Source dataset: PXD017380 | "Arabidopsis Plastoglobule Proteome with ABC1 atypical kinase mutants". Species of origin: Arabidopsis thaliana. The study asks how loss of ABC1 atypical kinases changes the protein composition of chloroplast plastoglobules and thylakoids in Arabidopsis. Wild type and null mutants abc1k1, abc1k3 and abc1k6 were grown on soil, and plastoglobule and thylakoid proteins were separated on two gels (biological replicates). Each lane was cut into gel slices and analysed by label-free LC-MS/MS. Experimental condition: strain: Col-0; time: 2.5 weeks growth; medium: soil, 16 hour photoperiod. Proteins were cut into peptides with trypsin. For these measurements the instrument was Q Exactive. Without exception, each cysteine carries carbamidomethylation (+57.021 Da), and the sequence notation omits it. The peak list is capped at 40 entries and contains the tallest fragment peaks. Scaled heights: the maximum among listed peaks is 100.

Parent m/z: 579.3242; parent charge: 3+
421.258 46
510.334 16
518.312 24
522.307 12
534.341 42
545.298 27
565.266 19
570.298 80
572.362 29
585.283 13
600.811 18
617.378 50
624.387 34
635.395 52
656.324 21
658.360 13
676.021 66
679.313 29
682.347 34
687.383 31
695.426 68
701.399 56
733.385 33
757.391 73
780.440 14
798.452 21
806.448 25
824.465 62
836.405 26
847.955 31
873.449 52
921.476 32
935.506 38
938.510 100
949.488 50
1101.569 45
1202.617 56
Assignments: {"y4": 510.334, "y5 +N": 624.387, "y6 +A": 695.426, "y7 +E": 824.465, "y8 +N": 938.510, "y9 +Y": 1101.569, "y10 +T": 1202.617, "y11++ +L": 658.360, "b4": 421.258, "b5 +L": 534.341, "b6 +T": 635.395, "b7 +Y": 798.452, "b12++": 682.347, "y7-H2O": 806.448, "y8-NH3": 921.476, "b6-H2O": 617.378, "b7-H2O": 780.440}
Plausible peptides:
1. VHAILTYNEANHLIK, high, 98%
PTMs: none | Formula: C79H126N22O22 | Intensity explained: 49% | Bonds covered: 9 of 14 | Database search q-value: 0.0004